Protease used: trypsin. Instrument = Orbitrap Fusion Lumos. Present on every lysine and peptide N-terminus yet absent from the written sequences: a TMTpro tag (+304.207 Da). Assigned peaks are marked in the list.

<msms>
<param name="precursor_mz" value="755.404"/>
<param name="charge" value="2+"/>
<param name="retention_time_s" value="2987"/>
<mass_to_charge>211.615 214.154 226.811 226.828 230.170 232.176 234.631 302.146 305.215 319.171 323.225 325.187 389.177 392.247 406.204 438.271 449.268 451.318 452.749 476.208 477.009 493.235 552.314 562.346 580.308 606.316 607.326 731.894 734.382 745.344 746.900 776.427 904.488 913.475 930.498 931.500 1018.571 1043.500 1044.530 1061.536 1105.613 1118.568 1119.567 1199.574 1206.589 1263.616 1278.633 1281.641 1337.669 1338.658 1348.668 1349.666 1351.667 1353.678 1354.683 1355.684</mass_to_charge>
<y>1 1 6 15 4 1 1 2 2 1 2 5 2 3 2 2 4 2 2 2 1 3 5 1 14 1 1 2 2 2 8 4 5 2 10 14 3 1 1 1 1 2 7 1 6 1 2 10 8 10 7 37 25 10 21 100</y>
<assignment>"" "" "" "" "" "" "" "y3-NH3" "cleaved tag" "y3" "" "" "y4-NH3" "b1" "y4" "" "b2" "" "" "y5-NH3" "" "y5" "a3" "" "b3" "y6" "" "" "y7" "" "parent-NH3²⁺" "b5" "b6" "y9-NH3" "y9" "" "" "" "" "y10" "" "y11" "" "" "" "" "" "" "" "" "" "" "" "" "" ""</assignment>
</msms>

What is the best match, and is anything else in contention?
SGMPVQISSGSR (very strong)

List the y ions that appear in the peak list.
y3, y4, y5, y6, y7, y9, y10 and y11.

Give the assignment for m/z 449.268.
Ion: b2. m/z: 449.268. Corresponds to the first 2 residues (SG), charge 1+.

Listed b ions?
b1, b2, b3, b5 and b6.

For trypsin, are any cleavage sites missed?
Zero missed sites.